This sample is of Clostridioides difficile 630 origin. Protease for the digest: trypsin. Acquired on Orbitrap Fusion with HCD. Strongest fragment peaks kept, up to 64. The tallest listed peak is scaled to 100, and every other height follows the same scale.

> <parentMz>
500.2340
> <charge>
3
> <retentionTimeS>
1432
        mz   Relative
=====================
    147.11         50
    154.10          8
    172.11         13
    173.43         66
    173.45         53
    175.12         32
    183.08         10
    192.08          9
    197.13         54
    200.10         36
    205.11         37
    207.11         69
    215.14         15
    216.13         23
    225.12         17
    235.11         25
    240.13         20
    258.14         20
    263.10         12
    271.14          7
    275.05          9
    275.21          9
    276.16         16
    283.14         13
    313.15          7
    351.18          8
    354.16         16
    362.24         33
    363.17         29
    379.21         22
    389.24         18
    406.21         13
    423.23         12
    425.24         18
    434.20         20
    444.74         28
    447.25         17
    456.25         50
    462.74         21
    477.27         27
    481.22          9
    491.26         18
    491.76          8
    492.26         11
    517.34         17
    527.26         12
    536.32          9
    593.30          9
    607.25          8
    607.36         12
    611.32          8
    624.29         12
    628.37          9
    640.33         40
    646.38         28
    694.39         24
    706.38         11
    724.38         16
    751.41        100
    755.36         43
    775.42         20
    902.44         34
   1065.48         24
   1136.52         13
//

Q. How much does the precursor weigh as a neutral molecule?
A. 1497.680 Da, the result of (m/z minus 1.00728) times 3.

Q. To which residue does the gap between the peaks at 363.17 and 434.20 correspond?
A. The match is alanine (A): gap 71.03, residue mass 71.04.

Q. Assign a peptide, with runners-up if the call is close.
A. YAQAYFDYDSKK
Reliability: 0.99
Alternatives: n/a

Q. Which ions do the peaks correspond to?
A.
147.11,y1+
275.21,y2+
362.24,y3+
477.27,y4+
640.33,y5+
755.36,y6+
1065.48,y8+
1136.52,y9+
235.11,b2+
363.17,b3+
434.20,b4+
207.11,a2+
406.21,a4+
271.14,AQA internal

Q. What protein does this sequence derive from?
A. Pyruvate:ferredoxin oxidoreductase (pfo, Q183B6), residues 447 to 458.

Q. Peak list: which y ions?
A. y1, y2, y3, y4, y5, y6, y8 and y9.

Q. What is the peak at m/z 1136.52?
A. The peak at m/z 1136.52 is the ion y9+, which here means the last 9 residues (AYFDYDSKK), charge 1+.